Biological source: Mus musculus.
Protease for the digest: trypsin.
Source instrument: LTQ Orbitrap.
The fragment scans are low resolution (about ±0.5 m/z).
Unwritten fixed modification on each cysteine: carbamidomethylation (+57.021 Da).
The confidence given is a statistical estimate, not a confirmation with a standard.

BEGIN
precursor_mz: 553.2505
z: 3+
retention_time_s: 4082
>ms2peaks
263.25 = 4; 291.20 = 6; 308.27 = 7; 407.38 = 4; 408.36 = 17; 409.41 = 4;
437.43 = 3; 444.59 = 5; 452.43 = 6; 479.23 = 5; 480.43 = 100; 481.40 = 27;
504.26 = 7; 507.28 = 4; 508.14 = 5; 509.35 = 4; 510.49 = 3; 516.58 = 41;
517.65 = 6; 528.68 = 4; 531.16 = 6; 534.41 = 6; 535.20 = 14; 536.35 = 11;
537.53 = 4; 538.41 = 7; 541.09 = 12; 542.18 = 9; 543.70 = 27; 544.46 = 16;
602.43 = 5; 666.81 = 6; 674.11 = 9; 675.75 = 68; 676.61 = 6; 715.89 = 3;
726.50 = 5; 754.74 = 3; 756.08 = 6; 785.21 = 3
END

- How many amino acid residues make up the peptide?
  13 residues.

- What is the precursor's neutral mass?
  The value is 1656.730 Da, the product of (m/z − 1.00728) and 3.

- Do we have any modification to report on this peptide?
  Yep: a heavy SILAC label on K13.

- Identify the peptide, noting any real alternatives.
  1. FCFSNEFSTFTHK[Label:13C(6)] | almost certain

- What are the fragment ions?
  675.75,y11(2+) or b11-H2O(2+)
308.27,b2
538.41,y4
756.08,y12(2+)
602.43,y10(2+)
726.50,y6

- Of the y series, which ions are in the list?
  y4, y6, y10 and y12.

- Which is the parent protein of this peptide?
  Transmembrane emp24 domain-containing protein 7 (Tmed7, D3YZZ5), residues 108 to 120.

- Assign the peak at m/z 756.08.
  Ion: y12(2+). m/z: 756.08. Corresponds to the last 12 residues (CFSNEFSTFTHK), charge 2+.